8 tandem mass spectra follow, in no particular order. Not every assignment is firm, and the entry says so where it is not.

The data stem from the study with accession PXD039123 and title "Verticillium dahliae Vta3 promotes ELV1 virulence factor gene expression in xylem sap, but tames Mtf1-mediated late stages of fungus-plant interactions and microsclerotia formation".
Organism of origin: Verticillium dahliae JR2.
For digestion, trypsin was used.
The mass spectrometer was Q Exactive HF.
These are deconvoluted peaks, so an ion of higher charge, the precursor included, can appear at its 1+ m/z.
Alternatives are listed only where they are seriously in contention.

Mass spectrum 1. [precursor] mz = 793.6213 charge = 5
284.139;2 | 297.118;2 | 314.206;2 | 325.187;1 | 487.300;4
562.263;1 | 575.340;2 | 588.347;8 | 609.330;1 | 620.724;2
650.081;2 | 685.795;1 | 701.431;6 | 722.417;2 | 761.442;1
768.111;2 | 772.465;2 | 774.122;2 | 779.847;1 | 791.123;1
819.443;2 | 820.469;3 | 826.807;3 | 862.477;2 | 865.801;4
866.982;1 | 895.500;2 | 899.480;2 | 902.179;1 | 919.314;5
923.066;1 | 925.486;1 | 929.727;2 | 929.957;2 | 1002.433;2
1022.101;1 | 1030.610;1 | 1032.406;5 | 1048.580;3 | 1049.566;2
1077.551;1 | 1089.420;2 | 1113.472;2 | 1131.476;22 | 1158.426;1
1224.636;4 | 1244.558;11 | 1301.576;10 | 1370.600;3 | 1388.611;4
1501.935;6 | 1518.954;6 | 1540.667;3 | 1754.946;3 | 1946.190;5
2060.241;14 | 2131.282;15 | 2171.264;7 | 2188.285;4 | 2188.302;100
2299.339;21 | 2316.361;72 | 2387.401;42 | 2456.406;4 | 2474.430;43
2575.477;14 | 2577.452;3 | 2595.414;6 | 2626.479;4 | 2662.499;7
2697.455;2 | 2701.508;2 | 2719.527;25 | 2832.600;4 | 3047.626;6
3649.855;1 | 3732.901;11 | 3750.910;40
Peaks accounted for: 1518.954 y14; 1946.190 y18; 2060.241 y19 +N; 1030.610 y19++; 2131.282 y20 +A; 2188.302 y21 +G; 2316.361 y22 +Q; 2387.401 y23 +A; 2474.430 y24 +S; 2575.477 y25 +T; 2662.499 y26 +S; 2719.527 y27 +G; 2832.600 y28 +I; 3649.855 y34; 3750.910 y35 +T; 314.206 b3 +LVT; 1002.433 b8; 1131.476 b9 +E; 1244.558 b10 +I; 1301.576 b11 +G; 1388.611 b12 +S; 1501.935 y14-NH3; 1022.101 y19-NH3++; 2171.264 y21-NH3; 2299.339 y22-NH3; 2456.406 y24-H2O; 2701.508 y27-H2O; 3732.901 y35-H2O; 1113.472 b9-H2O; 1370.600 b12-H2O; 685.795 b12-H2O++; 779.847 b14-H2O++
Ranked matches:
1. LVTC[+57.0215]FDHEEIGSTSAQGANSNLLPAILRRLSVLPAGR isolated at M+1, 85%
2. none of these, 15%

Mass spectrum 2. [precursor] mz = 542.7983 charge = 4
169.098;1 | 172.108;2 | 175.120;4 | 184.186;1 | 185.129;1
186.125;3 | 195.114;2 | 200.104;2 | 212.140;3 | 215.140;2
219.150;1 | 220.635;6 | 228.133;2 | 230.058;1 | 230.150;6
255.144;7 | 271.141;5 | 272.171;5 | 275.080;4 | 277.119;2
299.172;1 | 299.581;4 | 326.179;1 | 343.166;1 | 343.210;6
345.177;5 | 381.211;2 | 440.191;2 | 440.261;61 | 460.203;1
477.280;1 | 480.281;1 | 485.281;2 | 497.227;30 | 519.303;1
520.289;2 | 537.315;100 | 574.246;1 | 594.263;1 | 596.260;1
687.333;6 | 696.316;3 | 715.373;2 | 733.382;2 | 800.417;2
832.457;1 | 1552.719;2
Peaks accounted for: 175.120 y1 +R; 272.171 y2 +P; 343.210 y3 +A; 172.108 y3++; 440.261 y4 +P; 220.635 y4++; 537.315 y5 +P; 230.150 b2 +TK; 345.177 b3 +D; 460.203 b4 +N[+0.9840]; 574.246 b5 +N; 687.333 b6 +L; 800.417 b7 +L; 255.144 y2-NH3; 326.179 y3-NH3; 520.289 y5-NH3; 212.140 b2-H2O; 169.098 int PA; 186.125 int GK; 195.114 int PP; 215.140 int LT; 228.133 int NL; 277.119 int FE
Ranked matches:
1. TKDN[+0.9840]NLLGKFELTGVPPAPR, 90%
2. TKDNN[+0.9840]LLGKFELTGVPPAPR, 10%

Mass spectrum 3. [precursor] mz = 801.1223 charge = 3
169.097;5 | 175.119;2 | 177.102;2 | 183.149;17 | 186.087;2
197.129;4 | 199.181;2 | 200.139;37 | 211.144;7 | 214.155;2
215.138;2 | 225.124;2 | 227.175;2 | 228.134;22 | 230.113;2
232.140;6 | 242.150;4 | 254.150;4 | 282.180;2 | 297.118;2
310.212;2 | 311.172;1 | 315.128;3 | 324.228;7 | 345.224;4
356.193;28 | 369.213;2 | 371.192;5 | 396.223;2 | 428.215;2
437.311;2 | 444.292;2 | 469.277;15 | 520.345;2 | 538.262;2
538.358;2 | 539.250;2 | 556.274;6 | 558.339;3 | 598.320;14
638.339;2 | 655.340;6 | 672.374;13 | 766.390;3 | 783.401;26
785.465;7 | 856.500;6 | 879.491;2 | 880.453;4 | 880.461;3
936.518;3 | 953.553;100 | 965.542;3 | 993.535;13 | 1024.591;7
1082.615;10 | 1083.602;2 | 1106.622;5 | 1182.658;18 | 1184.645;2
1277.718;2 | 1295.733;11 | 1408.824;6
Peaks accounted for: 175.119 y1 +R; 232.140 y2 +G; 345.224 y3 +L; 444.292 y4 +V; 558.339 y5 +N; 672.374 y6 +N; 785.465 y7 +L; 856.500 y8 +A; 953.553 y9 +P; 1024.591 y10 +A; 1182.658 y12 +TG; 1295.733 y13 +L; 1408.824 y14 +I; 228.134 b2 +[+57.0215]-AV; 356.193 b3 +Q; 469.277 b4 +I; 598.320 b5 +E; 655.340 b6 +G; 783.401 b7 +Q; 880.453 b8 +P; 993.535 b9 +I; 1106.622 b10 +I; 936.518 y9-NH3; 200.139 a2; 965.542 a9; 169.097 int AP; 183.149 int PI-CO; 186.087 int GQ; 197.129 int LT-H2O; 199.181 int II-CO; 211.144 int PI; 214.155 int QI-CO; 215.138 int LT; 227.175 int II; 230.113 int TGA; 242.150 int QI; 282.180 int PAL; 297.118 int EGQ-H2O; 315.128 int EGQ; 324.228 int PII; 371.192 int QIE; 396.223 int GQPI; 428.215 int QIEG; 437.311 int PIIL; 538.358 int PIILT
Ranked matches:
1. [+57.0215]-AVQIEGQPIILTGAPALNNVLGR, 75%
2. none of these, 25%

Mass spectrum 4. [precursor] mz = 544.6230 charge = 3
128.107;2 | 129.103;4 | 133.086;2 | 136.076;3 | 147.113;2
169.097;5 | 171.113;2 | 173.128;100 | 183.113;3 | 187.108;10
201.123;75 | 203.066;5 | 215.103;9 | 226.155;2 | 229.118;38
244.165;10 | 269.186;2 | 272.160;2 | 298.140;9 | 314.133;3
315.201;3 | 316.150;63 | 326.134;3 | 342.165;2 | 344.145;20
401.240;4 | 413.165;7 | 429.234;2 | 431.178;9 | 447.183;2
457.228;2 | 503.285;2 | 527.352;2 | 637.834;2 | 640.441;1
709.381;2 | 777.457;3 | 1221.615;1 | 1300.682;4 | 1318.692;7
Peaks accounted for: 147.113 y1 +K; 244.165 y2 +P; 315.201 y3 +A; 527.352 y5 +LV; 640.441 y6 +I; 503.285 y9++ +ID[+37.9469]V; 1318.692 y12 +PTD; 709.381 y13++ +V; 215.103 b2 +VD; 129.103 y1-H2O; 226.155 y2-H2O; 1300.682 y12-H2O; 187.108 a2
Ranked matches:
1. VDVPTDIDVILVAPK and a calcium ion in place of two protons (+37.947 Da), position not fixed by the fragments, 40%
2. none of these, 60%

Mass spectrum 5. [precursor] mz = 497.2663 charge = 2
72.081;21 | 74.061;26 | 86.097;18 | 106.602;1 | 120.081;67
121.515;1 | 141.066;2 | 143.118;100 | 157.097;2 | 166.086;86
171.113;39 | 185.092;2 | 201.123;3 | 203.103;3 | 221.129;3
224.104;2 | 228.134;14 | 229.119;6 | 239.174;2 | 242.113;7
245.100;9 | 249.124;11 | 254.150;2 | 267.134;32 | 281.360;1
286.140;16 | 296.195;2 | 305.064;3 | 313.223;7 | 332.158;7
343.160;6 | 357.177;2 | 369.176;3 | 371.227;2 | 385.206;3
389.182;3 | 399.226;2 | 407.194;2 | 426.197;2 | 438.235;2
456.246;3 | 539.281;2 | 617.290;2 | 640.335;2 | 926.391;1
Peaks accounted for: 166.086 y1 +F; 267.134 y2 +T; 171.113 b2 +AV; 228.134 b3 +G; 456.246 b5 +ID; 249.124 y2-H2O; 407.194 y4-H2O; 438.235 b5-H2O; 143.118 a2; 157.097 int VG; 185.092 int TT-H2O; 201.123 int ID-CO; 203.103 int TT; 229.119 int ID; 286.140 int GID; 385.206 int VGID; 399.226 int GIDL; 72.081 immonium V; 74.061 immonium T; 86.097 immonium L/I; 120.081 immonium F
Ranked matches:
1. AVGIDLGTTF, 98%

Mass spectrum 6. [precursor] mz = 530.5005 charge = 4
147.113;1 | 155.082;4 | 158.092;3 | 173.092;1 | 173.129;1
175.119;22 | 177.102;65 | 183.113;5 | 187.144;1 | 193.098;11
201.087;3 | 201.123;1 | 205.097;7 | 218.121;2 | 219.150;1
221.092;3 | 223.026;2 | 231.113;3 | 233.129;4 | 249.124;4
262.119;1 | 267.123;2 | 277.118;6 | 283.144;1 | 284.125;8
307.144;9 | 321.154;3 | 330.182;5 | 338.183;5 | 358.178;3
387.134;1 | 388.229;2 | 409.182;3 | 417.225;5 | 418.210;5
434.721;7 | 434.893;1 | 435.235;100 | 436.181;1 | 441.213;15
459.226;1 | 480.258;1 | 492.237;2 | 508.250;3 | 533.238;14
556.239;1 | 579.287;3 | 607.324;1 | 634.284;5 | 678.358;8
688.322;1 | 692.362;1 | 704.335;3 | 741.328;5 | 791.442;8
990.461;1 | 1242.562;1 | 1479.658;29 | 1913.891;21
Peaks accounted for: 175.119 y1 +R; 338.183 y2 +Y; 435.235 y3 +P; 218.121 y3++; 990.461 y9; 434.893 y11+++ +RR; 1913.891 y16; 205.097 b2 +GF; 262.119 b3 +G; 158.092 y1-NH3; 321.154 y2-NH3; 417.225 y3-H2O; 418.210 y3-NH3; 533.238 y4-NH3; 267.123 y4-NH3++; 177.102 a2; 193.098 int GY-CO; 221.092 int GY; 249.124 int FE-CO; 277.118 int FE; 284.125 int ADP; 441.213 int PASNA; 556.239 int PASNAD
Ranked matches:
1. GFGYFEDRRPASNADPYR isolated at M+1, 90%

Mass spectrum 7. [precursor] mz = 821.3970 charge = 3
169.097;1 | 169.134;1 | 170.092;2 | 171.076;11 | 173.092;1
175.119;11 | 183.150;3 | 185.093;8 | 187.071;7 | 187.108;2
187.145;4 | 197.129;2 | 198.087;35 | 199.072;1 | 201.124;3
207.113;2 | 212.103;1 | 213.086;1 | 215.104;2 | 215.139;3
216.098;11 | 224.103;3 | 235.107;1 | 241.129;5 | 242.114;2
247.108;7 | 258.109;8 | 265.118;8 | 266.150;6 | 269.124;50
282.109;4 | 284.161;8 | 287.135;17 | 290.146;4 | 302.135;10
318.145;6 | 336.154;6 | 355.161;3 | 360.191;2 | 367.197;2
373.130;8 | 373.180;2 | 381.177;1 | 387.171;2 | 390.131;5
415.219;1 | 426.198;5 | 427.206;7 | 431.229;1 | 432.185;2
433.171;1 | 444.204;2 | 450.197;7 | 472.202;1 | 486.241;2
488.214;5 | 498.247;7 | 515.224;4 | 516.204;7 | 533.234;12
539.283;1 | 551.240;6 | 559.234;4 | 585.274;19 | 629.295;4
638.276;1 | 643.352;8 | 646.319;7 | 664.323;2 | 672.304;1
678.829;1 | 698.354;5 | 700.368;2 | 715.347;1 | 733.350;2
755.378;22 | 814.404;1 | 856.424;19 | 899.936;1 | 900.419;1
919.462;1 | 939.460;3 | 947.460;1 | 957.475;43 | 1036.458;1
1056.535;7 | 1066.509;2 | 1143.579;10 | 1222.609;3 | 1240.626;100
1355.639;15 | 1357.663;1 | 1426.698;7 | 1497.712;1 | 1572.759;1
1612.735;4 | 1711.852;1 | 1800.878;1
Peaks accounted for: 175.119 y1 +R; 290.146 y2 +D; 427.206 y3 +H; 498.247 y4 +A; 585.274 y5 +S; 698.354 y6 +I; 755.378 y7 +G; 856.424 y8 +T; 957.475 y9 +T; 1056.535 y10 +V; 1143.579 y11 +S; 1240.626 y12 +P; 1355.639 y13 +D; 1426.698 y14 +A; 1497.712 y15 +A; 1612.735 y16 +D; 1711.852 y17 +V; 899.936 y18++ +S; 216.098 b2 +[+57.0215]-GT; 287.135 b3 +A; 450.197 b4 +Y; 551.240 b5 +T; 664.323 b6 +L; 939.460 y9-H2O; 1222.609 y12-H2O; 198.087 b2-H2O; 269.124 b3-H2O; 432.185 b4-H2O; 533.234 b5-H2O; 646.319 b6-H2O; 733.350 b7-H2O; 947.460 b9-H2O; 169.097 int SV-H2O; 173.092 int TA; 185.093 int PS; 187.071 int DA; 187.108 int SV; 187.145 int TL-CO; 197.129 int TL-H2O; 201.124 int LS; 207.113 int AY-CO; 213.086 int DP; 215.104 int VD; 215.139 int TL; 235.107 int AY; 247.108 int YT-H2O; 258.109 int DAA; 265.118 int YT; 266.150 int PSV-H2O; 284.161 int PSV; 302.135 int SVD; 318.145 int TAY-H2O; 336.154 int TAY; 355.161 int AADP; 415.219 int LSVD
Ranked matches:
1. [+57.0215]-GTAYTLSVDAADPSVTTGISAHDR, 70%
2. none of these, 30%

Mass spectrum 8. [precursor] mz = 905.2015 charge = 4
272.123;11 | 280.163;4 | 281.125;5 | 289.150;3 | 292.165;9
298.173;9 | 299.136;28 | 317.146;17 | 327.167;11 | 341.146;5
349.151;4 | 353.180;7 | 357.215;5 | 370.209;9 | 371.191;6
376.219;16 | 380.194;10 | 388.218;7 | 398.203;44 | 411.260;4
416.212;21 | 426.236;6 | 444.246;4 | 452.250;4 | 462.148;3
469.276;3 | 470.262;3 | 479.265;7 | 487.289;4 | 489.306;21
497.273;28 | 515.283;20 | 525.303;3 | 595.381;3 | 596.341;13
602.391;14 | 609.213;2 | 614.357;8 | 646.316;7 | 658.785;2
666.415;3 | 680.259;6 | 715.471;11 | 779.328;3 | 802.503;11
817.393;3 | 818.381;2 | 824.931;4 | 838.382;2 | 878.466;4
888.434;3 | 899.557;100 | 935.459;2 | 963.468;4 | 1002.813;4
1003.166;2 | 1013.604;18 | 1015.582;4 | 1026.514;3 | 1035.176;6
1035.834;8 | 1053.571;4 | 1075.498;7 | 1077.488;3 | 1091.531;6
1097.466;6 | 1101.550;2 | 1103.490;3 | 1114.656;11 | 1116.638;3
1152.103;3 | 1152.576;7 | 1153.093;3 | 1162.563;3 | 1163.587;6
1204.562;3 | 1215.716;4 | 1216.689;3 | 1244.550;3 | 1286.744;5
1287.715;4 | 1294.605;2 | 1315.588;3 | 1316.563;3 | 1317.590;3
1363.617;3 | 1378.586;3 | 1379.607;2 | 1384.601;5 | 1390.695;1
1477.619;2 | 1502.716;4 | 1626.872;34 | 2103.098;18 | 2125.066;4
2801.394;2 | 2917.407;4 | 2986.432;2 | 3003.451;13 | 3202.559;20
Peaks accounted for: 376.219 y4; 489.306 y5 +L; 602.391 y6 +I; 715.471 y7 +L; 802.503 y8 +S; 899.557 y9 +P; 1013.604 y10 +N; 1114.656 y11 +T; 1215.716 y12 +T; 1286.744 y13 +A; 1626.872 y16 +PQD; 2103.098 y20; 1152.103 y22++ +SI; 1390.695 y27++; 2917.407 y28 +D[+21.9819]; 1502.716 y29++ +S; 1035.176 y30+++ +V; 3202.559 y31 +V; 317.146 b4; 416.212 b5 +V; 515.283 b6 +V; 614.357 b7 +V; 838.382 b9 +SD[+21.9819]; 1097.466 b12 +SGD; 1244.550 b13 +F; 1315.588 b14 +A; 2986.432 y29-H2O; 299.136 b4-H2O; 398.203 b5-H2O; 497.273 b6-H2O; 596.341 b7-H2O; 1384.601 b15-H2O; 1294.605 b26-NH3++; 289.150 a4; 388.218 a5; 487.289 a6; 292.165 int YK; 341.146 int PQD; 349.151 int GQY; 357.215 int GTVV; 411.260 int PSLI; 595.381 int PSLILA
Ranked matches:
1. ASGTVVVSDSGDFASIGQYKPQDATTNPSLILAASK with a sodium ion in place of a proton (+21.982 Da) (unlocalised), 90%